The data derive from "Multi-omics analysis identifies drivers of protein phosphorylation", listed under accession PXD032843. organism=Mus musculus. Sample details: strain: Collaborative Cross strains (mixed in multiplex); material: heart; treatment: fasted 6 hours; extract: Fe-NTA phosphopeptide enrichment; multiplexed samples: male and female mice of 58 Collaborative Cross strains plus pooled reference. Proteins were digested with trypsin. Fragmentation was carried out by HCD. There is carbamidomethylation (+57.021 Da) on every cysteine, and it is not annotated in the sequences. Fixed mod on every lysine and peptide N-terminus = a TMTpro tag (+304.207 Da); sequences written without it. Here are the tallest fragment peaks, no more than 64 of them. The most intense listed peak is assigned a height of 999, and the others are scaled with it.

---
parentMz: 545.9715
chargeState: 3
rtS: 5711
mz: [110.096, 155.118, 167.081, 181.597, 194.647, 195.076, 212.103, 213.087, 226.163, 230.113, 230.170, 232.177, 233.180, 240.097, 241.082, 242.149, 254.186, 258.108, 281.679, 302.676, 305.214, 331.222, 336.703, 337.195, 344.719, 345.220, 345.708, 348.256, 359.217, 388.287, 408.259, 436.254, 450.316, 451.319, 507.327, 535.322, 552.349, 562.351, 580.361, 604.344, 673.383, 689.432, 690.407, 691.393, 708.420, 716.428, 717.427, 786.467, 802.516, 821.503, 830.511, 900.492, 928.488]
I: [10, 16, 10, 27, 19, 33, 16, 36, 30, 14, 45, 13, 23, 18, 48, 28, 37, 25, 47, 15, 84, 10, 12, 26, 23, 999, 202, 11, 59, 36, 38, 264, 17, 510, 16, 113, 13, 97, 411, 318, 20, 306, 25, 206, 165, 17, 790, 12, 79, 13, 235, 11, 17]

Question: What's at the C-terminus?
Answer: Lysine, symbol K.

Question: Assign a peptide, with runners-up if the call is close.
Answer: MVS(ph)LLQEK
Estimated confidence: very high

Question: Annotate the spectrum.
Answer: y(1)^2+ 226.16, internal QE-CO 230.11, internal QE-H2O 240.10, internal LQ 242.15, internal QE 258.11, y(2)-H2O^2+ 281.68, intact tag 305.21, y(3)-H2O^2+ 345.71, a(1) 408.26, b(1) 436.25, y(1) 451.32, a(2) 507.33, b(2) 535.32, y(2)-H2O 562.35, y(2) 580.36, b(3)-H3PO4 604.34, y(3)-H2O 690.41, y(3)-NH3 691.39, y(3) 708.42, b(4)-H3PO4 717.43, y(4) 821.50, b(5)-H3PO4 830.51, a(5) 900.49, b(5) 928.49